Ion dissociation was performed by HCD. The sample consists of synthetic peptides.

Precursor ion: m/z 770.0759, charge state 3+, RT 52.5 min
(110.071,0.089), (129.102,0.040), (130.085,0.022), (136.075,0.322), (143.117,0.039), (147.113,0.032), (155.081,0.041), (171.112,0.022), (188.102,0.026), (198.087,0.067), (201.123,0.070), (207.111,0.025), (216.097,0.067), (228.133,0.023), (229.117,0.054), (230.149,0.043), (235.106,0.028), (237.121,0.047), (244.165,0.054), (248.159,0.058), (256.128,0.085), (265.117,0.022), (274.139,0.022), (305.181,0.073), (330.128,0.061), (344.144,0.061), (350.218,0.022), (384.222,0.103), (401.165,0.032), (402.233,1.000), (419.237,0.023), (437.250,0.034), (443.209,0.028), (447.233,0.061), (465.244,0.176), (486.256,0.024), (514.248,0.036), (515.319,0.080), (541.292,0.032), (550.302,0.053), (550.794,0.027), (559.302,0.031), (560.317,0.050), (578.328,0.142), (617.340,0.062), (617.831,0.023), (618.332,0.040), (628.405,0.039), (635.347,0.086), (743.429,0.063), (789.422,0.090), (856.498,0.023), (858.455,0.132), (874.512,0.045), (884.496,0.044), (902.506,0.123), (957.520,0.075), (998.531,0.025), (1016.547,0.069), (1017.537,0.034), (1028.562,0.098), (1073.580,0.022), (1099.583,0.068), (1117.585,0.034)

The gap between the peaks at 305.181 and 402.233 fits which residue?
Between the peaks lies a gap of 97.052, matching proline (P), for which the residue mass is 97.053.

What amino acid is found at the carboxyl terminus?
Lysine (K).

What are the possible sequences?
  EVVHIGPGINTYAVDDLLPGTK (very high)

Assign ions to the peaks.
147.11,y1
248.16,y2
305.18,y3
402.23,y4
515.32,y5
628.41,y6
743.43,y7
858.46,y8
957.52,y9
1028.56,y10
229.12,b2
465.24,b4
578.33,b5
635.35,b6
789.42,b8
902.51,b9
1016.55,b10
1117.59,b11
559.30,b11^2+
129.10,y1-H2O
130.09,y1-NH3
230.15,y2-H2O
384.22,y4-H2O
447.23,b4-H2O
560.32,b5-H2O
617.34,b6-H2O
884.50,b9-H2O
998.53,b10-H2O
1099.58,b11-H2O
550.30,b11-H2O^2+
550.79,b11-NH3^2+
201.12,a2
437.25,a4
874.51,a9
143.12,internal IG-CO
155.08,internal GP
171.11,internal IG
188.10,internal NT-CO
198.09,internal NT-H2O
207.11,internal YA-CO
216.10,internal NT
228.13,internal IN
235.11,internal YA
237.12,internal TY-CO
256.13,internal PGT
265.12,internal TY
330.13,internal VDD
344.14,internal DDL
350.22,internal VHI
401.17,internal AVDD
443.21,internal VDDL
110.07,imm H
136.08,imm Y

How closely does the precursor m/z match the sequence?
Theory gives m/z 770.0776; the error is then -2.2 ppm.

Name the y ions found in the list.
y1, y2, y3, y4, y5, y6, y7, y8, y9 and y10.

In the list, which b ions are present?
b2, b4, b5, b6, b8, b9, b10 and b11.